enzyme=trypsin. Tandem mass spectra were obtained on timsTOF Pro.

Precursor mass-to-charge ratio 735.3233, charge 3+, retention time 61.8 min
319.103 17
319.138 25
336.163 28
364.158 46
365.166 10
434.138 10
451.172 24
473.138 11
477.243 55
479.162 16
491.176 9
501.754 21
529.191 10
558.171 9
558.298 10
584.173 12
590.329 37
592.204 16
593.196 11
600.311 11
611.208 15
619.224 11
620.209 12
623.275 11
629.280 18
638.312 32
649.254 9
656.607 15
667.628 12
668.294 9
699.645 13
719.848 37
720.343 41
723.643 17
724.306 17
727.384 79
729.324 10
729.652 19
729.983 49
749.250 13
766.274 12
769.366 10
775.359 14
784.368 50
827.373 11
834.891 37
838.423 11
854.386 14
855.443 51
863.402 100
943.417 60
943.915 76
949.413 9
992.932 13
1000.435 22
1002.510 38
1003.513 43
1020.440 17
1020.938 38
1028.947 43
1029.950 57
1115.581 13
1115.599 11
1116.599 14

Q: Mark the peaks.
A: {"internal-C[Carbamidomethyl]GT": 319.103, "b3": 319.138, "y3": 364.158, "a4": 451.172, "y4": 477.243, "b4": 479.162, "y8²⁺": 501.754, "y9²⁺": 558.298, "y5": 590.329, "b6-H2O": 619.224, "b6-NH3": 620.209, "y15³⁺": 629.280, "y10²⁺": 638.312, "y11²⁺": 719.848, "y6": 727.384, "precursor-H2O³⁺": 729.324, "precursor-NH3³⁺": 729.652, "precursor-NH3³⁺ 13C": 729.983, "b7-NH3": 749.250, "b7": 766.274, "y12-H2O²⁺": 775.359, "y12²⁺": 784.368, "y13²⁺": 834.891, "y7-NH3": 838.423, "y14-H2O²⁺": 854.386, "y7": 855.443, "y14²⁺": 863.402, "y15²⁺": 943.417, "y15²⁺ 13C": 943.915, "y16²⁺": 1000.435, "y8": 1002.510, "y8 13C": 1003.513, "y17²⁺": 1028.947, "y9": 1115.599, "y9 13C": 1116.599}

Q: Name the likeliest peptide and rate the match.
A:
* FGNC[Carbamidomethyl]GTEYC[Carbamidomethyl]LFQHILC[Carbamidomethyl]GK: 0.99